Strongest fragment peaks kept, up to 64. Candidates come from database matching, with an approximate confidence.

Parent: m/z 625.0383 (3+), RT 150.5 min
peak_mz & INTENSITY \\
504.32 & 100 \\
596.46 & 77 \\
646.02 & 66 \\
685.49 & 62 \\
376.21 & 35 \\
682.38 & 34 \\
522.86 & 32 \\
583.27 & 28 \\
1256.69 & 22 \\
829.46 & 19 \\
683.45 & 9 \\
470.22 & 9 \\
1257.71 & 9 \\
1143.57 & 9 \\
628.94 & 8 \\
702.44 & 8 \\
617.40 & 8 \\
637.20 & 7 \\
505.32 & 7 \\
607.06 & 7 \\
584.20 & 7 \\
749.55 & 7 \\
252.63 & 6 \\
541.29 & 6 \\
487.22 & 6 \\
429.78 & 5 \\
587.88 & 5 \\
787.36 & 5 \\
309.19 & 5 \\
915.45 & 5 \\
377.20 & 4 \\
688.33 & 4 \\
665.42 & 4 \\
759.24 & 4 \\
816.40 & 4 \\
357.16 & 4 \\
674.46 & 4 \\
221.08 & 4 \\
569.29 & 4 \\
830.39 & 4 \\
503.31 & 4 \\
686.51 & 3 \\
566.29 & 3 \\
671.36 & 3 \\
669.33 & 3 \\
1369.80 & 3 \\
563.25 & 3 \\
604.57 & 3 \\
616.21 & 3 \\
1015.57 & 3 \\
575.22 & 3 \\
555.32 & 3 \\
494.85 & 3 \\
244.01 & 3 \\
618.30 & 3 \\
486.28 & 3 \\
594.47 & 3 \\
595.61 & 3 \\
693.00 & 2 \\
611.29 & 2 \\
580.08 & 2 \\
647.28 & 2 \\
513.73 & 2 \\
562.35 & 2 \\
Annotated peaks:
y2(2+) 252.63
y3(2+) 309.19
b3 357.16
y1 376.21
y1+i 377.20
y5(2+) 429.78
b4 470.22
y2-H2O 486.28
y2 504.32
y2+i 505.32
y7(2+) 522.86
a5 555.32
b10-H2O(2+) 563.25
b5-NH3 566.29
b5 583.27
b5+i 584.20
y8(2+) 596.46
y3 617.40
y3+i 618.30
b11(2+) 628.94
y9(2+) 646.02
b6-NH3 665.42
b6 682.38
b6+i 683.45
b12(2+) 685.49
y10(2+) 702.44
b13(2+) 749.55
b7 829.46
b7+i 830.39
b9 1015.57
b10 1143.57
b11 1256.69
b11+i 1257.71
b12 1369.80
Proposed sequence: IDQLIVFGEQLIQK[TMT6plex] (prob. 99%)
Theoretical neutral mass: 1872.0923 Da
Measured neutral mass: 1872.093 Da
Order not fixed by the main ion series: I1-Q3, G8-E9

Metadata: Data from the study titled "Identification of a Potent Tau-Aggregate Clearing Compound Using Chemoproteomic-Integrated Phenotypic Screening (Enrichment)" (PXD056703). Species of origin: Homo sapiens. The sample: strain: SH-SY5Y; material: cell lysate; extract: streptavidin enrichment of probe-labelled proteins. Enzyme: trypsin. The spectra come from Orbitrap Fusion Lumos, and fragmentation was by CID. Fragment tolerance: 0.5 m/z.